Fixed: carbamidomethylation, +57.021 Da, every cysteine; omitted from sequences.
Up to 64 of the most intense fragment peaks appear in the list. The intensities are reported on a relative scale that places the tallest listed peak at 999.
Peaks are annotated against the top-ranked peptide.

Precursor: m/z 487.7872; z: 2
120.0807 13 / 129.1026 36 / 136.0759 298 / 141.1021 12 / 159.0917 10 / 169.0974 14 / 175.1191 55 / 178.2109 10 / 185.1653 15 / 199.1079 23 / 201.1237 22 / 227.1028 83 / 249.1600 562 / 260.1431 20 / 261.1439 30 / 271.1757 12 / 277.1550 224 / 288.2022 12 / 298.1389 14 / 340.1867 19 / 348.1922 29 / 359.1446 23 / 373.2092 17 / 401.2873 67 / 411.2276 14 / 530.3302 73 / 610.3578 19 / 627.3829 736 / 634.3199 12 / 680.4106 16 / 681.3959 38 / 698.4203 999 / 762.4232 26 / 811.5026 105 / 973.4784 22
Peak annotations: 698.42: y6 | 627.38: y5 | 249.16: a2 | 136.08: imm. Y | 277.16: b2 | 811.50: y7 | 227.10: internal-PE | 530.33: y4 | 401.29: y3 | 175.12: y1 | 681.40: y6-NH3 | 348.19: b3 | 199.11: internal-PE-CO | 610.36: y5-NH3 | 340.19: internal-PEI | 680.41: y6-H2O | 169.10: internal-AP | 298.14: internal-APE | 411.23: internal-IAPE | 271.18: y2-NH3 | 288.20: y2 | 141.10: internal-AP-CO
Possible sequences:
1. YIAPEILR: 0.99
Molecular formula: C46H75N11O12 | Precursor mass error: +0.2 ppm | Cleavages seen: 7 of 7 | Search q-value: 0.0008 | Residues whose order the peaks leave open: none

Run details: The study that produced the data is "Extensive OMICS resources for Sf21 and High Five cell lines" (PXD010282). Species in the dataset: Spodoptera frugiperda and Trichoplusia ni. Conditions of this sample: strain: High Five; material: cells; extract: tryptic peptides, high pH reversed-phase prefractionated; method: MaxQuant Andromeda peak list, HCD FTMS. The enzyme used for digestion was trypsin. Peaks come from MaxQuant's processed lists, in which most multiply charged fragments are given as 1+.